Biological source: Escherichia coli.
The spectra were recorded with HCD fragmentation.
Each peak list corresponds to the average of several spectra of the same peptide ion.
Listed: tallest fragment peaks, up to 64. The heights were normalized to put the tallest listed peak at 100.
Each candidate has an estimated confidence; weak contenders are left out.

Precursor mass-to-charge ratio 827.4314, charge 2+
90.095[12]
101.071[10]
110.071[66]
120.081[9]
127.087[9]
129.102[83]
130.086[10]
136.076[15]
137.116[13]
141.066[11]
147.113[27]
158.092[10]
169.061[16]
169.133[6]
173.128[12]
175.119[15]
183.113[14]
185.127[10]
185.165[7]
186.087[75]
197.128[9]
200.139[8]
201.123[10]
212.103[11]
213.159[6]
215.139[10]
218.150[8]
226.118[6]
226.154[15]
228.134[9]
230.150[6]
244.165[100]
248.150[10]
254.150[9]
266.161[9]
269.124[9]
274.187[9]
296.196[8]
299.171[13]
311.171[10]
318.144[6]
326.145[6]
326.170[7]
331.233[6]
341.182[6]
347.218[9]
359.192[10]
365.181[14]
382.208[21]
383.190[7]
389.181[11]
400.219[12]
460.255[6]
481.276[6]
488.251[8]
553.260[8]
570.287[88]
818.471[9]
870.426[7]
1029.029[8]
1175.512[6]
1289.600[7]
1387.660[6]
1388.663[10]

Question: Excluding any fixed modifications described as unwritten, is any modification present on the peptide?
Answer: The answer is yes: carbamylation on K7.

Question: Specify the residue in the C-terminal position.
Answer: K = lysine.

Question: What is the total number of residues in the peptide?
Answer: Number of residues: 15.

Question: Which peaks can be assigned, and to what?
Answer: 147.113 y1+, 244.165 y2+, 359.192 y3+, 570.287 y5+, 870.426 y8+, 186.087 b2+, 299.171 b3+, 400.219 b4+, 129.102 y1-H2O+, 130.086 y1-NH3+, 226.154 y2-H2O+, 341.182 y3-H2O+, 553.260 y5-NH3+, 169.061 b2-NH3+, 382.208 b4-H2O+, 383.190 b4-NH3+, 481.276 b5-H2O+, 158.092 a2+, 169.133 internal VP-CO, 173.128 internal TV-CO, 183.113 internal TV-H2O, 197.128 internal VP, 200.139 internal NI-CO, 201.123 internal TV, 212.103 internal PN, 215.139 internal IT, 228.134 internal NI, 311.171 internal VPN

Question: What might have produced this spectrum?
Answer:
  ANITVNK[+43.0058]NSVPNDPK (secure, 99%)

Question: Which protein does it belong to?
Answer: Serine hydroxymethyltransferase (glyA, P0A825), residues 340 to 354.

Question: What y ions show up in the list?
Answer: y1, y2, y3, y5 and y8.

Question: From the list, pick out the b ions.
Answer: b2, b3 and b4.